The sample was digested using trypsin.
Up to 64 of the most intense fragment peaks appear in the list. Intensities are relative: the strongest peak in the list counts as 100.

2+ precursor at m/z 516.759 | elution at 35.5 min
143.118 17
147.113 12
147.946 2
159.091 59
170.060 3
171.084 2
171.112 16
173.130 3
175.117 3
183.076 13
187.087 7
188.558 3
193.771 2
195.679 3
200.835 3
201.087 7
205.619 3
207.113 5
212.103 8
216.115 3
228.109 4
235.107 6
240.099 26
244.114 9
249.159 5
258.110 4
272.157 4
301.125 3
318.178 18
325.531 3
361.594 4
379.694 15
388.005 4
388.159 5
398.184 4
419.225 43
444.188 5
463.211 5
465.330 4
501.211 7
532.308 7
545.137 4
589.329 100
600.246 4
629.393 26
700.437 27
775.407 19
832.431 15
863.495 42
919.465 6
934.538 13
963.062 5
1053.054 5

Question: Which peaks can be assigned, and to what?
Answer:
- y1, 147.113
- y3, 318.178
- y4, 419.225
- y5, 532.308
- y6, 589.329
- y7, 775.407
- y8, 832.431
- y9, 919.465
- b2, 201.087
- b3, 258.110
- b4, 444.188
- b5, 501.211
- y7-NH3²⁺, 379.694
- b2-H2O, 183.076
- b3-H2O, 240.099
- GI-CO internal, 143.118
- GI internal, 171.112
- SGWG internal, 388.159
- immonium W, 159.091

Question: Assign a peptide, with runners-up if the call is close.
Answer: [Acetyl]-ASGWGITGNK 99%

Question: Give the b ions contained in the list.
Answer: b2, b3, b4 and b5.

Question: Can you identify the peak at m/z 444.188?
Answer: m/z 444.188 is labelled b4, which refers to the first 4 residues (ASGW), charge 1+.

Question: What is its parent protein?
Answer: NADH dehydrogenase [ubiquinone] iron-sulfur protein 5-A (At2g47690, O82238), residues 37 to 46 (not unique: other genes encoding it, 4).